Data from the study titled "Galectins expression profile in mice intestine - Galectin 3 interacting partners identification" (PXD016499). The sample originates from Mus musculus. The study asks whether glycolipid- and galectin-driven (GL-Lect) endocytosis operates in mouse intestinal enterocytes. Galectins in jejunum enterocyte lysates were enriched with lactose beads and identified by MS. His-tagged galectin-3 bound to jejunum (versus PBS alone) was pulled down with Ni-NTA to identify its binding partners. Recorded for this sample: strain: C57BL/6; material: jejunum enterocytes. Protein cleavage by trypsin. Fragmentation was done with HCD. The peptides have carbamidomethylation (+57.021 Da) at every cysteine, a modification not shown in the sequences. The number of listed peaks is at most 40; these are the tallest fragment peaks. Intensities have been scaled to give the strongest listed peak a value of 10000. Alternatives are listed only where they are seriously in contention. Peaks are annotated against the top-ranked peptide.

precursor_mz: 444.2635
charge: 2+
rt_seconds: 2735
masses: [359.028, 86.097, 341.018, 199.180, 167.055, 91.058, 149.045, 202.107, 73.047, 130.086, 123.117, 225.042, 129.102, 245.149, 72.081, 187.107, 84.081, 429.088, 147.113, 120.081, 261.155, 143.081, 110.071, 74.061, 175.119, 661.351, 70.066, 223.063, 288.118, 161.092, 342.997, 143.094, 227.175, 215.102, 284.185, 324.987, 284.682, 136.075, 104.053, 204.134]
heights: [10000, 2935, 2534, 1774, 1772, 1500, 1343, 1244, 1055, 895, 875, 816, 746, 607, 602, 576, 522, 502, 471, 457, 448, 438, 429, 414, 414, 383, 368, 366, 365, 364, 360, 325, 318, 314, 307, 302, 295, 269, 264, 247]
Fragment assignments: 147.113 y1, 261.155 y2, 661.351 y6, 227.175 b2, 129.102 y1-H2O, 130.086 y1-NH3, 199.180 a2, 74.061 Imm-T, 84.081 Imm-K-NH3, 86.097 Imm-L/I
Candidate: LITDALNK
Match confidence: probable
Elemental formula: C39H70N10O13
Precursor mass error: +0.1 ppm
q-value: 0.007
Protein match: cGMP-dependent protein kinase 2 (Prkg2, Q61410)
Neutral mass: 886.512 Da
Order not shown by the fragments: T3-L6